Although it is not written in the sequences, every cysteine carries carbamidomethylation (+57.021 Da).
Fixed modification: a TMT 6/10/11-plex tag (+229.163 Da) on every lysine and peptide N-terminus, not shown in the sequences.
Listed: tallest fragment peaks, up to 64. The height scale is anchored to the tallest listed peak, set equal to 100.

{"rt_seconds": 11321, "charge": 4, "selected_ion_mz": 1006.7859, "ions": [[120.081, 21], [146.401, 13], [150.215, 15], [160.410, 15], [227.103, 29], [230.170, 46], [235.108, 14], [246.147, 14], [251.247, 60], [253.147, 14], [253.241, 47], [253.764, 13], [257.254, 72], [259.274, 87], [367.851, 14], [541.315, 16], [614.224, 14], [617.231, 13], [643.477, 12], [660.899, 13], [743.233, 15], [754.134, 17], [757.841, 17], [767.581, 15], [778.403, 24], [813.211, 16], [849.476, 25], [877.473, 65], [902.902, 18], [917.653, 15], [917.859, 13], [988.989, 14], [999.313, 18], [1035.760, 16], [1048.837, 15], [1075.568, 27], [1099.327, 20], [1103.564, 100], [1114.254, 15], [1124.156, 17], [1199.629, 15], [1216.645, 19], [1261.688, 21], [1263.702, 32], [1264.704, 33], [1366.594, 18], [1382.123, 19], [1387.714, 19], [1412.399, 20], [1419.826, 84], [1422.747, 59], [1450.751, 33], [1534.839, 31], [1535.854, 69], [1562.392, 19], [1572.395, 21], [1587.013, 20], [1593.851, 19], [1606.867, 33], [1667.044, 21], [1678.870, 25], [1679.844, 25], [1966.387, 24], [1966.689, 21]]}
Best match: RDNYVPEISFIDQNDIIEVDPDTKEMLK
Confidence: high
Other possibilities: -
Molecular formula: C170[13C]12H290N39[15N]3O57S; Calculated mass: 4023.1119 Da; Precursor mass error: +0.6 ppm; Backbone bonds with an ion: 8 of 27; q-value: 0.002; Residues the ladder does not order: R1-Y4, P6-E7, S9-F10, I11-D12, Q13-V19, P21-K28
Peak labels: 120.081: imm F, 230.170: cleaved tag, 778.403: b4, 849.476: a5, 877.473: b5, 1075.568: a7, 1103.564: b7, 1199.629: b8-NH3, 1216.645: b8, 1419.826: y8, 1422.747: a10, 1450.751: b10, 1534.839: y9, 1678.870: b12

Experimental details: Taxonomy: Mytilus galloprovincialis. Experimental condition: run type: fraction series; material: gills; mixed conditions: control, solvent control (acetone) and TDCPP 10 µg/L at 7 and 28 days; extract: high pH reversed-phase peptide fraction; fraction: fraction 4. Proteins were digested with trypsin. The peptides were measured on LTQ Orbitrap Elite.